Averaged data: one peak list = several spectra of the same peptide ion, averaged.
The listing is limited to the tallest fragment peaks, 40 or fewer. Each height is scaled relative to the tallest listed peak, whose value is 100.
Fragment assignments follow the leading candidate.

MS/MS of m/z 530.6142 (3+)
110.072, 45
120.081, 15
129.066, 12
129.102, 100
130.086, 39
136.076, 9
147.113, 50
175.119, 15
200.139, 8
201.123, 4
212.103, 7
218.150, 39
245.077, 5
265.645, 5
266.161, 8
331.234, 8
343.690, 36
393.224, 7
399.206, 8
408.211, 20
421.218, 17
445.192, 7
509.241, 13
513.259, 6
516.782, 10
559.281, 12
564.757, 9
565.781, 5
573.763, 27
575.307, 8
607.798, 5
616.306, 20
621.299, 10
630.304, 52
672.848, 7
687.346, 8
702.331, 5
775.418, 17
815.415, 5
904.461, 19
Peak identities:
110.072  immonium H
129.102  y1-H2O
130.086  y1-NH3
136.076  immonium Y
147.113  y1
200.139  y2-H2O
201.123  y2-NH3
218.150  y2
245.077  int(DE)
266.161  int(HK)
331.234  y3
343.690  b5 2+
393.224  a3
399.206  b6-H2O 2+
408.211  b6 2+
421.218  b3
445.192  int(SDEL)
509.241  b8 2+
516.782  y9 2+
564.757  b9-H2O 2+
573.763  b9 2+
621.299  b10-H2O 2+
630.304  b10 2+
775.418  y7
815.415  b6
904.461  y8
Leading candidate: RTYHKESDELIAK (prob. 99%)
Theoretical neutral mass: 1588.8209 Da
Intensity explained: 81%
Protein: Triosephosphate isomerase (tpiA, P0A858)
Protein positions: 99-111
Protein's organism: Escherichia coli

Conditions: The origin of the sample is Escherichia coli. The peptide ions were fragmented by HCD.